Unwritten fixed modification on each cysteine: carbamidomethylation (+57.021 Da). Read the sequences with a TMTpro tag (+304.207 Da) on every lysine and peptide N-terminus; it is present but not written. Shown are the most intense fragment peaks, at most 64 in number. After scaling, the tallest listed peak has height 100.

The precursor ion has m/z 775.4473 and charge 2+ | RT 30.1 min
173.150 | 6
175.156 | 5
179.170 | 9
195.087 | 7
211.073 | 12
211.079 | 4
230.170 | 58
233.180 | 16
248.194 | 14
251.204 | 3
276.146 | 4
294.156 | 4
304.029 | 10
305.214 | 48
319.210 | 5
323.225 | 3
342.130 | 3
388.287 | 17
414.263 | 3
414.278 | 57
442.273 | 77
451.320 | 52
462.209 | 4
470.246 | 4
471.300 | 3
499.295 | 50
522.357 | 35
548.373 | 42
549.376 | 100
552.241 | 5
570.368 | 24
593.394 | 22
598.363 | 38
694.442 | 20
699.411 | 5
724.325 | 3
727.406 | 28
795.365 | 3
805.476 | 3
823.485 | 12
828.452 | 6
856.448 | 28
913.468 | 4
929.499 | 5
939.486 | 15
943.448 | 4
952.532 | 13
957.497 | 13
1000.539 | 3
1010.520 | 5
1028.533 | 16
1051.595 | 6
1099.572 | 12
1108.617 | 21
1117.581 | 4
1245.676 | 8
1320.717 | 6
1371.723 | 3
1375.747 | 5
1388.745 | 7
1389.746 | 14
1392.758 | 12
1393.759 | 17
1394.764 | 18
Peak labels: y1 at 451.320; y2 at 522.357; y3 at 593.394; y4 at 694.442; y5 at 823.485; y6 at 952.532; y7 at 1051.595; y8 at 1108.617; b1 at 442.273; b2 at 499.295; b3 at 598.363; b4 at 727.406; b5 at 856.448; b6 at 957.497; b7 at 1028.533; b8 at 1099.572; y5-H2O at 805.476; b6-H2O at 939.486; b6-H2O++ at 470.246; b7-H2O at 1010.520; a1 at 414.278; a2 at 471.300; a3 at 570.368; a4 at 699.411; a5 at 828.452; a6 at 929.499; a7 at 1000.539; intact tag at 305.214
First choice: HGVEETAAK (secure, 99%)
Theoretical neutral mass: 1548.8757 Da
Explained intensity: 58%
Bonds covered: 8 of 8
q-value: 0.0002
Protein: 17-beta-hydroxysteroid dehydrogenase 13 (Hsd17b13, Q5M875)
Protein positions: 71-79
Taxon: Rattus norvegicus
Precursor neutral mass: 1548.880 Da
Order taken from the database: none

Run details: The sample was taken from Rattus norvegicus. Cleaved with trypsin. The instrument in this experiment was Q Exactive HF; ions were fragmented by HCD.